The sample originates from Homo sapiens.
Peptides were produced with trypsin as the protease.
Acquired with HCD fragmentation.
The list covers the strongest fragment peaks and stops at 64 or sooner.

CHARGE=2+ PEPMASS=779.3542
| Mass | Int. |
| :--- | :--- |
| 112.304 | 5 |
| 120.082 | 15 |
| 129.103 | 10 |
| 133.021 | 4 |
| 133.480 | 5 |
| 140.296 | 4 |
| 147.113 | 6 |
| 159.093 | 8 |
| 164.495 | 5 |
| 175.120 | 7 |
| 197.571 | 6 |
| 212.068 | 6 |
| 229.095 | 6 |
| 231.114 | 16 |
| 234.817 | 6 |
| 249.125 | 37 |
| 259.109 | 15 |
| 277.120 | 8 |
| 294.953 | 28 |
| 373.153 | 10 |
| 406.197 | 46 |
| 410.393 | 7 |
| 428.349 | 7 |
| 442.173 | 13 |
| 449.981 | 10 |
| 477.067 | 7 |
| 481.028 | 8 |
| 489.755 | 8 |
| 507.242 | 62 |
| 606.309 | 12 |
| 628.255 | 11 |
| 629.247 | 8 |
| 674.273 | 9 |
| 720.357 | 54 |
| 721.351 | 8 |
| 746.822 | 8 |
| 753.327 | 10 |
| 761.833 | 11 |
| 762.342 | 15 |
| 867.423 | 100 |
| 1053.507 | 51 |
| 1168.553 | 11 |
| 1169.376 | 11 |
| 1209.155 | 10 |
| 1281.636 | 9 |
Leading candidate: EFNNWFNVTGSDK (high)
Modifications: none
Theoretical neutral mass: 1556.6896 Da
Error: +2.7 ppm
Protein match: Early activation antigen CD69 (CD69, Q07108)
Residues: 160-172
Ion assignments:
mz,ion
120.082,imm(F)
129.103,y1-H2O
147.113,y1
159.093,imm(W)
229.095,internal-NN
249.125,a2
259.109,b2-H2O
277.120,b2
373.153,b3-H2O
406.197,y4
507.242,y5
606.309,y6
720.357,y7
867.423,y8
1053.507,y9